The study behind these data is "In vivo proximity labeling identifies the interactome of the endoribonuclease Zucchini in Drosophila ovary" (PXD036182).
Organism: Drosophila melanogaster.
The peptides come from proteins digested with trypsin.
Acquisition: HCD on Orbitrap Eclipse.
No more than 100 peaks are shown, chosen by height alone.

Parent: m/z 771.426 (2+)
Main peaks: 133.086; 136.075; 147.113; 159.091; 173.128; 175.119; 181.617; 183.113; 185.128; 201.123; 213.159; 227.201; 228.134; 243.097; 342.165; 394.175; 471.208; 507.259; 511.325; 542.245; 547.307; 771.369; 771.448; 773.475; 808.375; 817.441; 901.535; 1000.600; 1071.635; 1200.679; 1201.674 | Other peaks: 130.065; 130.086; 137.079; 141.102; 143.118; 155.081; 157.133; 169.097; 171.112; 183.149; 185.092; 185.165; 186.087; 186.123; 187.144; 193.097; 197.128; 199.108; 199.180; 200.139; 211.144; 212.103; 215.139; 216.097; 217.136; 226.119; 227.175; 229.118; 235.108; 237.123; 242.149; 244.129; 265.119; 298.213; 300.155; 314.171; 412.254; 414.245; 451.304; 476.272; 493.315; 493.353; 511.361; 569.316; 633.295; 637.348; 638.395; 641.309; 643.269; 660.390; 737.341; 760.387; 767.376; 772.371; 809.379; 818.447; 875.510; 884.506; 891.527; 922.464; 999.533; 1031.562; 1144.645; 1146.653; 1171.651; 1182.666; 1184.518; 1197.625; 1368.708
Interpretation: [Acetyl]-AEVEAVQIIAESLK
P(correct): 99%
Molecular formula: C68H116N16O24; Calculated mass: 1540.8348 Da; Share of listed intensity explained: 26%; Protein match: 2-hydroxyacyl-CoA lyase (Hacl, Q7K3B7); Position in protein: 2-15; Order not shown by the fragments: A1-E2, E11-L13
Peak labels: y1 = 147.113, y4 = 476.272, y5 = 547.307, y6 = 660.390, y7 = 773.475, y8 = 901.535, y9 = 1000.600, y10 = 1071.635, y11 = 1200.679, b2 = 243.097, b3 = 342.165, b4 = 471.208, b5 = 542.245, b6 = 641.309, y1-17 = 130.086, y8-17 = 884.506, y11-18 = 1182.666, a3 = 314.171, internal IIA = 298.213, internal VEA = 300.155, internal AVQI = 412.254, y11 M+1 = 1201.674